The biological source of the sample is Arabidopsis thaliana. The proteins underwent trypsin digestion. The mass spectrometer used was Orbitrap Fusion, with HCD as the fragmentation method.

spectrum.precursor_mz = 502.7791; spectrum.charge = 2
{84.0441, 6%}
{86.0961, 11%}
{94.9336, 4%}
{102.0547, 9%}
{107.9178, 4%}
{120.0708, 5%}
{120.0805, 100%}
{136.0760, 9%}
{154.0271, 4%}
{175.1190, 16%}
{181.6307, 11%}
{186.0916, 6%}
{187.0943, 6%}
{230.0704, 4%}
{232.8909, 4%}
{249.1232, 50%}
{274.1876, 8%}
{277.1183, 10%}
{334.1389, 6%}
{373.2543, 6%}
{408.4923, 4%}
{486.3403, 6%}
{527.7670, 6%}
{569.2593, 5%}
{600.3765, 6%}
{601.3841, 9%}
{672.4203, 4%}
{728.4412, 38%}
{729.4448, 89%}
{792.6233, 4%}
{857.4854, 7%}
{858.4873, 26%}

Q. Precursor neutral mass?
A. Subtract 1.00728 from the m/z and multiply the result by 2: 1003.544 Da.

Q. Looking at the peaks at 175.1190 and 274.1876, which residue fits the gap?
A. A difference of 99.0686 is observed; it matches valine (V), residue mass 99.0684.

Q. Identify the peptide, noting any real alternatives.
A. FEGANLVVR (prob. 0.99)

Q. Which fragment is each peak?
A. 175.1190 is y1 | 274.1876 is y2 | 373.2543 is y3 | 486.3403 is y4 | 728.4412 is y7 | 857.4854 is y8 | 277.1183 is b2 | 334.1389 is b3 | 249.1232 is a2 | 84.0441 is immonium E-H2O | 86.0961 is immonium L/I | 102.0547 is immonium E | 120.0805 is immonium F

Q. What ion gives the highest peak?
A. It is immonium F at m/z 120.0805: the immonium ion of phenylalanine.

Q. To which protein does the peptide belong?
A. At2g27140 (At2g27140, Q9ZVC6), residues 89 to 97 (not unique: other genes encoding it, 3).

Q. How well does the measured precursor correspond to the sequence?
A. Error -1.4 ppm vs. calculated m/z 502.7798.

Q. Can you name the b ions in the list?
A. b2 and b3.